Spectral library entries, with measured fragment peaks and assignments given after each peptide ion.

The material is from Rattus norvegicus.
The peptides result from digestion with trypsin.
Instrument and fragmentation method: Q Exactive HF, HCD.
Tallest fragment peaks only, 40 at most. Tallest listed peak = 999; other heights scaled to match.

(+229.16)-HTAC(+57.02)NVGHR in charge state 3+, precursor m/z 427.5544
102.056	63	?
110.072	964	imm H
112.087	97	imm R-NH3
115.087	58	?
133.043	73	imm C(cam)
149.045	68	?
158.093	95	y1-NH3
167.056	169	?
170.120	62	?
175.119	488	y1
195.087	79	?
197.104	57	?
208.072	66	?
218.041	55	?
218.066	294	?
225.099	220	?
230.170	180	intact tag
248.181	410	?
272.172	95	?
274.169	147	?
339.236	71	a1
341.019	88	?
359.029	999	?
367.230	285	b1
369.199	140	y3
376.210	114	?
383.720	90	?
395.223	122	?
400.711	78	?
405.223	208	?
408.232	114	?
414.236	88	?
418.227	127	?
422.569	113	?
438.268	199	?
468.274	60	b2
539.315	73	b3
568.786	196	?
569.295	77	?
629.375	248	?
Chance of being right: 0.99

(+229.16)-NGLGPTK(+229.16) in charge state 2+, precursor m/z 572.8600
110.072	343	?
112.088	76	?
120.081	88	?
136.076	103	?
175.119	502	?
175.157	95	?
215.140	142	?
217.772	78	?
217.796	385	?
230.171	999	intact tag
248.181	531	?
287.191	82	?
301.209	108	?
304.283	75	?
343.256	93	?
344.214	176	b1
344.258	94	?
376.276	428	y1
400.276	129	?
401.236	99	b2
414.290	86	?
433.297	111	?
459.237	512	?
465.277	100	?
473.334	125	?
477.328	81	y2
499.346	138	?
514.322	149	b3
518.796	100	?
523.793	85	?
541.856	80	?
564.353	246	precursor-NH3++
631.403	316	y4
643.403	96	?
713.434	317	?
801.507	160	y6
859.397	113	?
944.475	128	?
986.584	267	?
987.589	408	?
Chance of being right: 0.95

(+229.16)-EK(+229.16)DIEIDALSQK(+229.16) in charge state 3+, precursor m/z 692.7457
110.072	142	?
136.077	63	?
175.119	90	?
217.321	107	?
217.341	125	?
217.362	76	?
230.171	450	intact tag
248.182	197	?
312.180	65	?
376.276	448	y1
415.752	83	?
416.254	740	b3++
472.798	114	b4++
504.335	232	y2
523.323	110	?
537.317	515	b5++
591.367	756	y3
593.858	167	b6++
594.368	106	?
651.374	999	b7++
660.853	64	?
664.357	97	?
686.747	129	precursor-H2O+++
686.894	661	b8++
694.431	177	?
704.450	259	y4
743.434	221	b9++
775.490	386	y5
786.945	63	b10++
890.516	273	y6
900.469	69	?
951.546	105	?
959.547	113	?
960.052	382	?
962.044	185	?
1003.596	96	y7
1073.638	70	b5
1132.634	62	y8
1245.724	113	y9
1301.743	78	b7
Chance of being right: 0.98

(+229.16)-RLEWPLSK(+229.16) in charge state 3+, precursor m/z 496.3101
102.056	218	imm E
110.072	490	?
120.081	477	?
136.076	326	?
159.092	223	imm W
175.119	230	?
230.171	669	intact tag
248.181	338	?
282.170	260	?
314.703	357	b3++
343.254	163	?
345.198	191	?
369.224	152	?
376.276	769	y1
433.299	210	?
440.226	214	?
452.742	186	?
456.269	187	b5++
463.309	453	y2
466.279	280	?
474.248	323	?
488.733	999	?
490.321	168	?
491.329	173	?
513.333	148	?
559.331	175	?
563.331	685	?
564.343	168	?
576.396	169	y3
585.359	215	?
611.374	151	b3-NH3
642.408	146	?
643.361	277	?
664.350	150	?
665.400	260	?
665.890	149	?
673.365	200	?
673.450	181	y4
813.468	575	?
954.476	182	?
Chance of being right: 0.98